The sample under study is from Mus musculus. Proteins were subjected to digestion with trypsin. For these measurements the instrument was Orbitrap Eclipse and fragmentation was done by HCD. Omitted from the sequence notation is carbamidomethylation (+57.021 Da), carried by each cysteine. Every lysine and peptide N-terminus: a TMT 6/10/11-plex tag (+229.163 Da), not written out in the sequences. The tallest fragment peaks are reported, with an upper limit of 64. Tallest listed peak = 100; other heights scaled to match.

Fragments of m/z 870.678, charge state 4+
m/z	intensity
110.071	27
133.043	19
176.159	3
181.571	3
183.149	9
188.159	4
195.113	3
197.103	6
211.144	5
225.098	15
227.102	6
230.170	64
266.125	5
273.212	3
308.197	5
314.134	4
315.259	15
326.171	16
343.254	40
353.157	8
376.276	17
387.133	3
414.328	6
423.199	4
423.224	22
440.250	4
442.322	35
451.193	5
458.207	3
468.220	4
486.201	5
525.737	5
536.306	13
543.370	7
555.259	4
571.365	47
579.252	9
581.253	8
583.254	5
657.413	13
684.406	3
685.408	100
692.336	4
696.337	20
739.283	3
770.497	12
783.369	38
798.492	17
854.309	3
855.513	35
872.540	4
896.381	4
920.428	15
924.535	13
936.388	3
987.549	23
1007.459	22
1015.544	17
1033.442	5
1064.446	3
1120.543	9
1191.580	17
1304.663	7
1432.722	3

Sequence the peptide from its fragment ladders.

The neutral mass calculated from the precursor m/z 870.678 and charge 4+ is 3478.683 Da.

Here is the y series, read from the C-terminus and starting from water plus a proton (19.018):
y1 376.276: +357.258 = K(+229.16)
y2 536.306: +160.030 = C(+57.02)
y3 696.337: +160.031 = C(+57.02)
y4 783.369: +87.032 = S
y5 920.428: +137.059 = H
y6 1007.459: +87.031 = S
y7 1120.543: +113.084 = L/I
y8 1191.580: +71.037 = A
y9 1304.663: +113.083 = L/I
y10 1432.722: +128.059 = Q
Remainder from the last y ion to MH+: 2046.97 = an unassigned stretch

Reading from the N-terminal end, the b series starts at a proton (1.007):
b1 343.254: +342.247 = L/I with the terminal +229.16
b2 442.322: +99.068 = V
b3 571.365: +129.043 = E
b4 685.408: +114.043 = N
b5 798.492: +113.084 = L/I
b6 855.513: +57.021 = G
b7 1015.544: +160.031 = C(+57.02)

From b 1015.544, y 1432.722 and the neutral mass: 1032.43 = an unassigned stretch

From these steps alone: LVENLGC<1032.43>QLALSHSCCK. I and L are not distinguished.

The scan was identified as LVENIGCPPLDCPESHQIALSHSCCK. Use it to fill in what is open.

1032.43 Da is PPLDC[+57.0215]PESH, whose residues add up to 1032.433.
Total: 3478.687 Da calculated, 3478.683 Da from the precursor.

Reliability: near certain, 99%
Peak identities: 110.071 (imm(H)); 133.043 (imm(C(cam))); 183.149 (PL-CO internal); 195.113 (PP internal); 197.103 (SH-CO internal); 211.144 (PL internal); 225.098 (SH internal); 227.102 (PE internal); 230.170 (whole tag); 266.125 (HQ internal); 308.197 (PPL internal); 314.134 (PES internal); 315.259 (a1); 326.171 (PLD internal); 343.254 (b1); 353.157 (SHQ internal); 376.276 (y1); 387.133 (CPE internal); 414.328 (a2); 423.224 (PPLD internal); 442.322 (b2); 451.193 (PESH internal); 486.201 (PLDC internal); 536.306 (y2); 543.370 (a3); 571.365 (b3); 579.252 (PESHQ internal); 583.254 (PPLDC internal); 657.413 (a4); 685.408 (b4); 692.336 (PESHQI internal); 696.337 (y3); 770.497 (a5); 783.369 (y4); 798.492 (b5); 855.513 (b6); 920.428 (y5); 987.549 (a7); 1007.459 (y6); 1015.544 (b7); 1120.543 (y7); 1191.580 (y8); 1304.663 (y9); 1432.722 (y10)